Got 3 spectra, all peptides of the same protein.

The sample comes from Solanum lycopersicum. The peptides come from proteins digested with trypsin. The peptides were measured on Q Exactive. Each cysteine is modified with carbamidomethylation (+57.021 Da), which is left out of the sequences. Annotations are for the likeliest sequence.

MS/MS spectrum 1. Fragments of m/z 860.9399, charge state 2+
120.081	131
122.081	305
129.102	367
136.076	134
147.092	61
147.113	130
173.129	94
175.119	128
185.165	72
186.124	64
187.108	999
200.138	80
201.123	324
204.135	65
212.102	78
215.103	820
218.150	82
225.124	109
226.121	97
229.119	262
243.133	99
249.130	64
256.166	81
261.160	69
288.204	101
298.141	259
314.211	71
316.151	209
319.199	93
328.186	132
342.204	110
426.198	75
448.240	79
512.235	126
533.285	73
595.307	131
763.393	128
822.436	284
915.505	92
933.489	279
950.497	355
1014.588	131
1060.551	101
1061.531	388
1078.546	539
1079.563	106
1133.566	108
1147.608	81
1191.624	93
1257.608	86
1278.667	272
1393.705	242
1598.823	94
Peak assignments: 120.081 = Imm-F, 129.102 = y1-H2O, 147.113 = y1, 187.108 = a2, 200.138 = y2-H2O, 201.123 = y2-NH3, 215.103 = b2, 218.150 = y2, 229.119 = internal-LD, 261.160 = internal-LF, 298.141 = internal-LDS-H2O, 316.151 = internal-LDS, 319.199 = y3, 328.186 = b3, 448.240 = y4, 512.235 = b5-H2O, 595.307 = y5, 822.436 = y7, 950.497 = y8, 1060.551 = y9-H2O, 1061.531 = y9-NH3, 1078.546 = y9, 1191.624 = y10, 1278.667 = y11, 1393.705 = y12
Best candidate: DVLDSIQQNLFETAK, near certain, 99%

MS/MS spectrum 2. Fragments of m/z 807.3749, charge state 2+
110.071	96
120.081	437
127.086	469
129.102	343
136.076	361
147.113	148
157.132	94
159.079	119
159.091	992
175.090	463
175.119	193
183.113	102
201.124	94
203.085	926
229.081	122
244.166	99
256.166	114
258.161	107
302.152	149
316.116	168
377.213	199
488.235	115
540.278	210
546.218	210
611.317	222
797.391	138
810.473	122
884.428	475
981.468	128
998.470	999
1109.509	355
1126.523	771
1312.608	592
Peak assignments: 136.076 = Imm-Y, 159.091 = Imm-W, 175.090 = a2, 175.119 = y1, 203.085 = b2, 258.161 = y2-H2O, 302.152 = b3, 377.213 = y3, 488.235 = b4, 540.278 = y4, 611.317 = y5, 797.391 = y6, 884.428 = y7, 998.470 = y8, 1109.509 = y9-NH3, 1126.523 = y9, 1312.608 = y10
Best candidate: AMVWQNSWAYTTR, very likely, 90%

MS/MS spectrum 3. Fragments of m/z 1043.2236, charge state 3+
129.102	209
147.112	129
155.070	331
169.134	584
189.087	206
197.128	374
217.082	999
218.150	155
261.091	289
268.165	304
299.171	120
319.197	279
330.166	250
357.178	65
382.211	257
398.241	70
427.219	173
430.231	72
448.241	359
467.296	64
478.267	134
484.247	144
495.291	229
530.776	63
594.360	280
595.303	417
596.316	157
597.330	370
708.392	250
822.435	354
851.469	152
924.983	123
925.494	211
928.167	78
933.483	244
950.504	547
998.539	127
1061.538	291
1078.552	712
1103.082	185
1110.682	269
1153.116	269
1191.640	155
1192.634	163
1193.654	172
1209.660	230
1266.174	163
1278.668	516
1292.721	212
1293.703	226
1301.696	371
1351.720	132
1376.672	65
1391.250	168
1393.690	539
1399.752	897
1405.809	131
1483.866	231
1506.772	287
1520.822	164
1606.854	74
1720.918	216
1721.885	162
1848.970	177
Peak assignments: 129.102 = y1-H2O, 147.112 = y1, 169.134 = internal-PV-CO, 189.087 = a2, 197.128 = internal-PV, 217.082 = b2, 218.150 = y2, 268.165 = internal-PVA, 299.171 = internal-ANL, 319.197 = y3, 330.166 = b3, 357.178 = internal-VEQ, 382.211 = internal-PVAN, 398.241 = internal-VANL, 427.219 = b4, 430.231 = y4-H2O, 448.241 = y4, 495.291 = internal-PVANL, 530.776 = y9-H2O^2, 594.360 = internal-PVANLV, 595.303 = y5, 596.316 = y10^2, 597.330 = b6, 708.392 = y6, 822.435 = y7, 924.983 = y16^2, 925.494 = b17^2, 933.483 = y8-NH3, 950.504 = y8, 1061.538 = y9-NH3, 1078.552 = y9, 1103.082 = y19^2, 1191.640 = y10, 1192.634 = y10 iso1, 1266.174 = y22^2, 1278.668 = y11, 1301.696 = y23^2, 1376.672 = y12-NH3, 1391.250 = y25-NH3^2, 1393.690 = y12, 1399.752 = y25^2, 1506.772 = y13, 1848.970 = y16
Best candidate: TDIPVANLVEQVKDVLDSIQQNLFETAK, near certain, 99%

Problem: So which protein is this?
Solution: proline--tRNA ligase (LOC101260238, A0A3Q7HT73).

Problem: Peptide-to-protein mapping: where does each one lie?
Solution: AMVWQNSWAYTTR (282-294), TDIPVANLVEQVKDVLDSIQQNLFETAK (402-429), DVLDSIQQNLFETAK (415-429).

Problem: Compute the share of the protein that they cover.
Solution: 41 of 515 residues (8%).